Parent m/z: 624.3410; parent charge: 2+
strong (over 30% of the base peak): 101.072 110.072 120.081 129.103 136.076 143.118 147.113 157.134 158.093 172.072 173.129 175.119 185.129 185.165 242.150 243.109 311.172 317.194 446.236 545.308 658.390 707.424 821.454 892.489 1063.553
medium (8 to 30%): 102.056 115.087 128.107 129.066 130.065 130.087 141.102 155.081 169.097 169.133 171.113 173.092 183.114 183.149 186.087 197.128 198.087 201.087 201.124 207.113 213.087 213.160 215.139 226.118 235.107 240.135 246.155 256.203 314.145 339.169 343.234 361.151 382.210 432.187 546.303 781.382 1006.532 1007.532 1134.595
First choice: LAGNAYLVEAAR (99%)
Molecular formula: C55H90N16O17
Calculated monoisotopic mass: 1246.6670 Da
Precursor mass error: +0.4 ppm
Intensity explained: 62%
Bond coverage: 11 of 11
From protein: Acyl-coenzyme A dehydrogenase (L490_3918, A0ABR4RA56)
Taxon: Bordetella bronchiseptica
Residues the ladder does not order: none
What each peak is: int AG-CO (101.072), immonium E (102.056), int AG (129.066), immonium Y (136.076), a2 (157.134), y1-NH3 (158.093), int GN (172.072), int EA-CO (173.092), y1 (175.119), b2 (185.129), int LV-CO (185.165), int NA (186.087), int EA (201.087), int AY-CO (207.113), int LV (213.160), int AY (235.107), b3 (242.150), int AGN (243.109), y2 (246.155), int AGNA (314.145), y3 (317.194), b4-NH3 (339.169), y4 (446.236), y5 (545.308), y6 (658.390), y7 (821.454), y8 (892.489), y9 (1006.532), y9 13C (1007.532), y10 (1063.553), y11 (1134.595)

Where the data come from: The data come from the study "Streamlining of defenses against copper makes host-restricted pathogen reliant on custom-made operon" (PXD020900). Sample source (organism): Bordetella bronchiseptica. Conditions of this sample: material: cells; medium: Stainer-Scholte medium. Proteins were cut into peptides with trypsin. Spectra from Q Exactive.